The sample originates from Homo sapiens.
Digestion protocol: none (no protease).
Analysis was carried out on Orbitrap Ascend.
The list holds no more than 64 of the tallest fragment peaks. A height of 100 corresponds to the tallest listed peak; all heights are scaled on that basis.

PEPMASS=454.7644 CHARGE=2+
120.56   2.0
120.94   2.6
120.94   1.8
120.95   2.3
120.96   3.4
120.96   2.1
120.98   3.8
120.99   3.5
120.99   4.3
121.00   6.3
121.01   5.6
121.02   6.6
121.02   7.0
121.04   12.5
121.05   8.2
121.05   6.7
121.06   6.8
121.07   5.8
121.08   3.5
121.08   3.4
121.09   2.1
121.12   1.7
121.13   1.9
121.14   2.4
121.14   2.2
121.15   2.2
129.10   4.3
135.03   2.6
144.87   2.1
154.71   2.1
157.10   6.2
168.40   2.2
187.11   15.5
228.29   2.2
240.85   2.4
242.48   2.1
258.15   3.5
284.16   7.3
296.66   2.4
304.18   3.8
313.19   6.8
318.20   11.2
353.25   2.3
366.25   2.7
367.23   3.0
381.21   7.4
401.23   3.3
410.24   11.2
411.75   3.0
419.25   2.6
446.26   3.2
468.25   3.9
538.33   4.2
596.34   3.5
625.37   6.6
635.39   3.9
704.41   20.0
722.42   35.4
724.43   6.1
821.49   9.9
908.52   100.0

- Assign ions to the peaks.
  y2 +PA at 187.11, y3 +P at 284.16, y4 +P at 381.21, y5 +S at 468.25, y6 +K at 596.34, y7 +K at 724.43, y8 +P at 821.49, b3 +SPK at 313.19, b6 +KSP at 625.37, b7 +P at 722.42, b8++ +P at 410.24, b6-H2O++ at 304.18, b7-H2O at 704.41, b8-H2O++ at 401.23, a2 at 157.10, parent at 908.52, internal PKKSP at 538.33, internal PKKSPP at 635.39

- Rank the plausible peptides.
  SPKKSPPPA
Confidence: 99%

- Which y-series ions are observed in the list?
  y2, y3, y4, y5, y6, y7 and y8.

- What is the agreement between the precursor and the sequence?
  We calculate m/z 454.7636, so the error is +1.7 ppm.

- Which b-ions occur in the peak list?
  b3, b6, b7 and b8.

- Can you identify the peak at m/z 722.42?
  At m/z 722.42 the ion is b7, which denotes the first 7 residues (SPKKSPP), charge 1+.